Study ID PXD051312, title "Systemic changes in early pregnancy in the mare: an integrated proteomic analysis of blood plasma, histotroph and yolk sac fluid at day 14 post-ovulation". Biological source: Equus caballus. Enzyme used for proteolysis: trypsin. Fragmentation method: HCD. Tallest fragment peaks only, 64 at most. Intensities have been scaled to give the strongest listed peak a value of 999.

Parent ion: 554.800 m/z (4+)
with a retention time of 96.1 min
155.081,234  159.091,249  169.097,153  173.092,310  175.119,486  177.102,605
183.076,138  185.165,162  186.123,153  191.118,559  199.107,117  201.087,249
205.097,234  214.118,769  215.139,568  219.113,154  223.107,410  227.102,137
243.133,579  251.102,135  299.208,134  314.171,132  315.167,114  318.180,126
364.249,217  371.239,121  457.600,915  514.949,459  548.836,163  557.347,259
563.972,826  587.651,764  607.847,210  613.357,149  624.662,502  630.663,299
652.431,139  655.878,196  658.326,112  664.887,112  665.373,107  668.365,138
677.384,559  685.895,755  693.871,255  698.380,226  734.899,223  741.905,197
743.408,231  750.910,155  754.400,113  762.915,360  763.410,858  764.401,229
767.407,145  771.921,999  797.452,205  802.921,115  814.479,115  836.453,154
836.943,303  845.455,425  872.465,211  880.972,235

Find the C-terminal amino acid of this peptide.
Arginine (R).

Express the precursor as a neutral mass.
2215.171 Da; that is (m/z − 1.00728) times 4.

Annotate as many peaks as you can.
175.119 y1; 364.249 y6^2; 557.347 y9^2; 685.895 y12^2; 457.600 y12^3; 743.408 y13^2; 771.921 y14^2; 514.949 y14^3; 845.455 y15^2; 563.972 y15^3; 880.972 y16^2; 587.651 y16^3; 630.663 y17^3; 668.365 y18^3; 214.118 b3; 548.836 y9-NH3^2; 613.357 y10-NH3^2; 677.384 y12-NH3^2; 734.899 y13-NH3^2; 762.915 y14-H2O^2; 763.410 y14-NH3^2; 836.453 y15-H2O^2; 836.943 y15-NH3^2; 872.465 y16-NH3^2; 186.123 a3; 173.092 internal EA-CO; 177.102 internal FG-CO; 183.076 internal EA-H2O; 191.118 internal AF-CO; 201.087 internal EA; 205.097 internal FG; 215.139 internal LE-CO; 219.113 internal AF; 243.133 internal LE; 314.171 internal LEA

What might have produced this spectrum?
1) GGVLEAFGDGAETRELLGRLR	99%